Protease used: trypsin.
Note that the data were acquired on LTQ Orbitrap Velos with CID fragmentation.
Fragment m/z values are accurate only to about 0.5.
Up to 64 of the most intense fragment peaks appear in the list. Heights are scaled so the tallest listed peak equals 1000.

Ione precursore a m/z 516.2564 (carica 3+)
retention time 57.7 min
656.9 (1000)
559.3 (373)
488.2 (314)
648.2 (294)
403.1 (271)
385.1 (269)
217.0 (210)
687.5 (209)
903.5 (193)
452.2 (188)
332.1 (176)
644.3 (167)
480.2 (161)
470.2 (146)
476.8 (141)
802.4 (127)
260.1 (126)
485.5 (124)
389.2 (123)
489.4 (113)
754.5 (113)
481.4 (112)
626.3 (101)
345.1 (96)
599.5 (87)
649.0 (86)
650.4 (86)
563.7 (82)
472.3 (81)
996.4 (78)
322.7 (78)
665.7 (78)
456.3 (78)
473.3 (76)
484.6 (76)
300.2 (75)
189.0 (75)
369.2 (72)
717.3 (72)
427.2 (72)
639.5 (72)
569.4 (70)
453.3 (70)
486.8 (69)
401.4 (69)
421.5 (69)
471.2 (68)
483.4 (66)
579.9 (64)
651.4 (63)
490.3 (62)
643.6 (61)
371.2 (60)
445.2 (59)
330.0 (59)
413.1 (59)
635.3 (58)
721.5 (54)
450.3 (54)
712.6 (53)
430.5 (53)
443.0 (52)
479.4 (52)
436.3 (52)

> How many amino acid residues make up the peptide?
It contains 14 residues.

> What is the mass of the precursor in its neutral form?
Applying (m/z − 1.00728) × 3 yields 1545.747 Da.

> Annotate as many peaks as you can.
189.0 a2; 217.0 b2; 260.1 y2; 332.1 b3; 371.2 y3-H2O; 385.1 b4-H2O; 389.2 y3; 403.1 b4; 452.2 y8(2+); 488.2 a5; 559.3 y5; 563.7 y10-H2O(2+); 599.5 y11-H2O(2+); 626.3 b6-H2O; 644.3 b6 or b12(2+); 656.9 y12-H2O(2+); 687.5 y6; 802.4 y7; 903.5 y8

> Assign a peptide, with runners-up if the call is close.
SEDAIQTDQGLELK
Confidence in the match: 99%
Not ruled out: none in contention

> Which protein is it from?
Protein p102 (P102, Q601M0, Mesomycoplasma hyopneumoniae), residues 707 to 720; it is shared, with other genes numbering 1.

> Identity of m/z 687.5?
The ion observed at m/z 687.5 is y6. It represents the last 6 residues (QGLELK), charge 1+.